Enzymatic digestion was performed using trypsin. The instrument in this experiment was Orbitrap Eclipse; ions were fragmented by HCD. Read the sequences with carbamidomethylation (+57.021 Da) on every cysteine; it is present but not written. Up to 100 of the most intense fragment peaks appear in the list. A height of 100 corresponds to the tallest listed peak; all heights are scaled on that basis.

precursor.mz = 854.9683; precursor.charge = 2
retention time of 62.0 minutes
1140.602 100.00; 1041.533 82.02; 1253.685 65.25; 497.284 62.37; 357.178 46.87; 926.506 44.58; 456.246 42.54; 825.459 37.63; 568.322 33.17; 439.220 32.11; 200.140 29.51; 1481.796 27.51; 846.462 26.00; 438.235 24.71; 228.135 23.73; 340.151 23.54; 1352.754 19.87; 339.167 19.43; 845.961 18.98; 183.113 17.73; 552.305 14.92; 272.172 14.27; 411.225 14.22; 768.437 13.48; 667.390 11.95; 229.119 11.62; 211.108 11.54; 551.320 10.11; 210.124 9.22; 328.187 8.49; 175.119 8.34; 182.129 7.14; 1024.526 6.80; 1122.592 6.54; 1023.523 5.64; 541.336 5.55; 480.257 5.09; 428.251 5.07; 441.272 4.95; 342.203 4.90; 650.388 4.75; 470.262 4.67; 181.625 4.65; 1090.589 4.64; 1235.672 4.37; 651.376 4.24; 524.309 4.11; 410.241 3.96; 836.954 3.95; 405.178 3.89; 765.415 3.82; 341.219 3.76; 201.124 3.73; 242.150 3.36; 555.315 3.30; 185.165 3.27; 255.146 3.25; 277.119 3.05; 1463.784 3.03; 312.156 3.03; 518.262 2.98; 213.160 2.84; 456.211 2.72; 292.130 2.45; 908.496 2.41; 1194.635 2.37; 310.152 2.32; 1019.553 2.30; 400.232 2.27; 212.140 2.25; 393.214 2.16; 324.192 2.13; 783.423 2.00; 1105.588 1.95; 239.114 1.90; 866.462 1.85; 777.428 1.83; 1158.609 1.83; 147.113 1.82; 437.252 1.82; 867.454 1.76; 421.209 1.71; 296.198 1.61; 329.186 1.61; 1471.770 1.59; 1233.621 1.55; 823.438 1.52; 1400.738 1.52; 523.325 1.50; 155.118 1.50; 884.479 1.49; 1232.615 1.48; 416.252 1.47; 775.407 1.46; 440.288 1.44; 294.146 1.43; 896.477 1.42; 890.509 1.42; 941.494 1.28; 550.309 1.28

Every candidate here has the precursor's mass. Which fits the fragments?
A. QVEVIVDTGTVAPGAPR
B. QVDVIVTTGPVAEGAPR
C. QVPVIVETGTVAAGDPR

Option: A; peptide: QVEVIVDTGTVAPGAPR.

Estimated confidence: almost certain
Matched peaks:
| m/z | ion |
|---|---|
| 175.12 | y(1) +R |
| 272.17 | y(2) +P |
| 400.23 | y(4) +GA |
| 497.28 | y(5) +P |
| 568.32 | y(6) +A |
| 667.39 | y(7) +V |
| 768.44 | y(8) +T |
| 825.46 | y(9) +G |
| 926.51 | y(10) +T |
| 1041.53 | y(11) +D |
| 1140.60 | y(12) +V |
| 1253.69 | y(13) +I |
| 1352.75 | y(14) +V |
| 1481.80 | y(15) +E |
| 228.14 | b(2) +QV |
| 357.18 | b(3) +E |
| 456.25 | b(4) +V |
| 783.42 | b(7) +IVD |
| 884.48 | b(8) +T |
| 941.49 | b(9) +G |
| 255.15 | y(2)-NH3 |
| 480.26 | y(5)-NH3 |
| 908.50 | y(10)-H2O |
| 1023.52 | y(11)-H2O |
| 1122.59 | y(12)-H2O |
| 1235.67 | y(13)-H2O |
| 1463.78 | y(15)-H2O |
| 210.12 | b(2)-H2O |
| 211.11 | b(2)-NH3 |
| 339.17 | b(3)-H2O |
| 340.15 | b(3)-NH3 |
| 438.24 | b(4)-H2O |
| 439.22 | b(4)-NH3 |
| 551.32 | b(5)-H2O |
| 552.31 | b(5)-NH3 |
| 650.39 | b(6)-H2O |
| 651.38 | b(6)-NH3 |
| 765.42 | b(7)-H2O |
| 866.46 | b(8)-H2O |
| 867.45 | b(8)-NH3 |
| 1024.53 | b(10)-H2O |
| 1194.64 | b(12)-H2O |
| 200.14 | a(2) |
| 329.19 | a(3) |
| 428.25 | a(4) |
| 845.96 | precursor-H2O²⁺ |
| 183.11 | internal TV-H2O |
| 185.17 | internal VI-CO |
| 201.12 | internal TV |
| 213.16 | internal VI |
| 229.12 | internal VE |
| 324.19 | internal EVI-H2O |
| 328.19 | internal VEV |
| 342.20 | internal EVI |
| 441.27 | internal VEVI |
| 846.46 | precursor-H2O²⁺ M+1 |